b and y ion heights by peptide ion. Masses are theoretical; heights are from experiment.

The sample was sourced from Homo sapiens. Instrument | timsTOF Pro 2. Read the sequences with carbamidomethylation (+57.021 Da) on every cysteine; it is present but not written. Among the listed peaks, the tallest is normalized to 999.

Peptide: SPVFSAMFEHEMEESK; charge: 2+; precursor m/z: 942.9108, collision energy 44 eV
284.160	864	b3
363.187	941	y3
431.229	423	b4
492.230	577	y4
518.261	442	b5
589.298	999	b6
623.271	384	y5
720.339	442	b7
752.313	768	y6
867.407	230	b8
889.372	596	y7
996.450	442	b9
1165.483	634	y9
1454.593	211	y12

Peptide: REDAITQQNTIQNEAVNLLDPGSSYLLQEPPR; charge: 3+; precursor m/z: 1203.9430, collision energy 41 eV
498.267	244	y4
585.299	244	b5
635.823	488	b11++
672.351	322	y12++
729.865	422	y13++
739.410	633	y6
1076.553	544	b19++
1102.589	400	y9
1134.067	433	b20++
1270.639	999	b11

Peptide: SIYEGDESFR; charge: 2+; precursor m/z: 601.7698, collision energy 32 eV
201.123	54	b2
322.187	124	y2
364.187	187	b3
409.219	278	y3
493.229	54	b4
538.262	390	y4
653.289	249	y5
710.310	999	y6
794.320	41	b7
839.353	593	y7
1002.416	477	y8

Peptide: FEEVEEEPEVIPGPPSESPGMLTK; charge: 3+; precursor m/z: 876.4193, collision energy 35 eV
248.160	111	y2
277.118	152	b2
323.683	157	y6++
367.199	139	y7++
406.161	28	b3
505.229	131	b4
549.307	54	y5
572.289	340	y11++
600.800	78	y12++
634.272	22	b5
646.359	91	y6
649.326	999	y13++
705.869	229	y14++
733.391	48	y7
755.403	100	y15++
763.314	176	b6
862.434	61	y8
868.450	24	y17++
892.357	137	b7
949.466	26	y9
1046.519	48	y10
1062.014	48	y20++
1111.548	102	y21++
1118.452	22	b9
1143.571	59	y11
1200.593	87	y12
1217.521	76	b10
1297.646	57	y13
1330.605	113	b11

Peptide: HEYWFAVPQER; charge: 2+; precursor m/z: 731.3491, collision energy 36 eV
267.109	592	b2
430.172	427	b3
432.220	407	y3
529.273	999	y4
616.251	456	b4
628.341	446	y5
699.378	650	y6
763.320	107	b5
834.357	97	b6
846.447	466	y7
933.425	378	b7
1032.526	388	y8
1195.589	592	y9
1324.632	233	y10

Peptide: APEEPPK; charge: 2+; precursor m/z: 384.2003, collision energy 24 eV
244.166	146	y2
341.218	999	y3
470.261	561	y4
524.235	281	b5
599.304	808	y5
621.288	494	b6
696.356	528	y6